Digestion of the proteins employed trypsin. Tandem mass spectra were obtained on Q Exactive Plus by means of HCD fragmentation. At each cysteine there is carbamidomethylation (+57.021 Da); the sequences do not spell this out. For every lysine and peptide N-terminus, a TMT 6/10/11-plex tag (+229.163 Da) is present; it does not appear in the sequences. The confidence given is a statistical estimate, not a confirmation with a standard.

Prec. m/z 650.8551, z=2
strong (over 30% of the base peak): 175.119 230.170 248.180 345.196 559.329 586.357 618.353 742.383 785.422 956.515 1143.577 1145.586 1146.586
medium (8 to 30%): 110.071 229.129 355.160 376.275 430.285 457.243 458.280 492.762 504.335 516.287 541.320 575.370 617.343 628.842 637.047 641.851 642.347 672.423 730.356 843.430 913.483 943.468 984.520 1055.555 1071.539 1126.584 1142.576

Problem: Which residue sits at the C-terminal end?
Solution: Arginine, written R.

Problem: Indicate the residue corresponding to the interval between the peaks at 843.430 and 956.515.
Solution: The observed gap, 113.085, agrees with the residue mass of leucine or isoleucine (L/I), 113.084.

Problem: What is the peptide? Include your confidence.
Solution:
1. DITPEQAAAR	99%

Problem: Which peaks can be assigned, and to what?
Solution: 559.329 b3; 956.515 y9; 742.383 y7; 345.196 b1; 230.170 tag ion; 175.119 y1; 785.422 b5; 843.430 y8; 458.280 b2; 516.287 y5; 913.483 b6; 1055.555 b8; 984.520 b7; 642.347 prec-NH3²⁺; 641.851 prec-H2O²⁺; 355.160 PEQ internal; 430.285 a2; 1126.584 b9; 541.320 b3-H2O; 229.129 y2-NH3